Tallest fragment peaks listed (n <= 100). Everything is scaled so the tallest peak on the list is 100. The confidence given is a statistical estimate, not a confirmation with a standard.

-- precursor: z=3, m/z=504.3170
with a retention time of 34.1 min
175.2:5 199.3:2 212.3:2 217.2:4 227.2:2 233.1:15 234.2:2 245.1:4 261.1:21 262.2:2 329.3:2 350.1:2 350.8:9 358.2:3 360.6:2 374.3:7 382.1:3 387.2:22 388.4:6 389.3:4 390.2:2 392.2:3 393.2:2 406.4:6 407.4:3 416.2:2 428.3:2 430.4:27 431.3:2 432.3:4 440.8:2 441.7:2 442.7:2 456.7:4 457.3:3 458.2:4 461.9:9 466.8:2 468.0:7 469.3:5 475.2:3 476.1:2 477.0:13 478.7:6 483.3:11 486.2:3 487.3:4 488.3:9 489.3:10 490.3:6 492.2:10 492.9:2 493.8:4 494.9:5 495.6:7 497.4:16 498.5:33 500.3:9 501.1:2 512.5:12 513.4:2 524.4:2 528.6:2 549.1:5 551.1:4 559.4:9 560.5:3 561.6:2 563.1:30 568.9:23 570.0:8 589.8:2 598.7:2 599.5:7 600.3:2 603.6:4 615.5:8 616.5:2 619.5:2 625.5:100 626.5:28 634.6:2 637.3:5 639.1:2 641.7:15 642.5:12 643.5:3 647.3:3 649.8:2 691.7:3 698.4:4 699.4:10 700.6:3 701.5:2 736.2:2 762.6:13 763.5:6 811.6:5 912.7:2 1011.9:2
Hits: {"KVLFPLITVIPDR": "98%"}
Modifications: none; Molecular formula: C73H123N17O17; Monoisotopic mass: 1509.9283 Da; Precursor mass error: +0.6 ppm; Backbone bonds with an ion: 8 of 12; Species: Eubacterium limosum; Observed mass: 1509.929 Da; Order not shown by the fragments: K1-V2, L3-F4, P5-L6, P11-D12
Matched peaks: 175.2 = y1+; 350.8 = y6++; 387.2 = y3+; 406.4 = b7++; 483.3 = y4-NH3+; 488.3 = b4+; 497.4 = b9-H2O++; 498.5 = p-H2O+++; 500.3 = y4+; 512.5 = y9++; 563.1 = b10++; 599.5 = y5+; 600.3 = y5+ 13C; 642.5 = y11++; 698.4 = b6+; 811.6 = b7+; 912.7 = b8+

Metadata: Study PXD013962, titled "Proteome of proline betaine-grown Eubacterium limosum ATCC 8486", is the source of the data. Sample from Eubacterium limosum. The sample: strain: ATCC 8486; material: cells; medium: defined medium with 50 mM proline betaine; treatment: growth substrate proline betaine. Digestion enzyme: trypsin. MS used: Orbitrap Fusion. Fragment tolerance: 0.5 m/z.